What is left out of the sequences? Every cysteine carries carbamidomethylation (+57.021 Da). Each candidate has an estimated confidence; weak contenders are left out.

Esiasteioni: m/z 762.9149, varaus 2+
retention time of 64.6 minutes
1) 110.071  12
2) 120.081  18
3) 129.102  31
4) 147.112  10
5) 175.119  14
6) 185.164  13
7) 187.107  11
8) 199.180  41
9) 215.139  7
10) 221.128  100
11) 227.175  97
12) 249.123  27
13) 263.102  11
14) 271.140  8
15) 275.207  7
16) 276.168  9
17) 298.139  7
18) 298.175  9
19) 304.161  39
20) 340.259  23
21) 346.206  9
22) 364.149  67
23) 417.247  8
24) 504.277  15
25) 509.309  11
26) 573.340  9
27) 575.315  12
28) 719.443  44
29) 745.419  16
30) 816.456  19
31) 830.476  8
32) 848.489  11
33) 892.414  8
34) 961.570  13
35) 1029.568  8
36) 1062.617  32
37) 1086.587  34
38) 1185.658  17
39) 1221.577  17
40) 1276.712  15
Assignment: TFDVTLEPLSFKK
Estimated probability: 99%
Modified residues: none
Precursor error: -5.4 ppm
Share of listed intensity explained: 51%
Bond coverage: 9 of 12
Source protein: Coagulation factor XIII A chain (F13A1, P00488)
Organism: Homo sapiens
Residues whose order the peaks leave open: T1-F2, P8-L9, S10-F11
Matched peaks: 147.112 is y1 | 275.207 is y2 | 509.309 is y4 | 719.443 is y6 | 848.489 is y7 | 961.570 is y8 | 1062.617 is y9 | 1276.712 is y11 | 249.123 is b2 | 364.149 is b3 | 129.102 is y1-H2O | 830.476 is y7-H2O | 221.128 is a2 | 215.139 is int. TL | 263.102 is int. FD | 276.168 is int. FK | 298.175 is int. PLS | 573.340 is int. PLSFK | 120.081 is immonium F

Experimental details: Origin (species): Homo sapiens. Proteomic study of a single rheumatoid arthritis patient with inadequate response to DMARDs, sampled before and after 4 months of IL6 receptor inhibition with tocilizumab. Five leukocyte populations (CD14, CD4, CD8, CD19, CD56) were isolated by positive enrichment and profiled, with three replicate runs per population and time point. Ion dissociation was performed by HCD.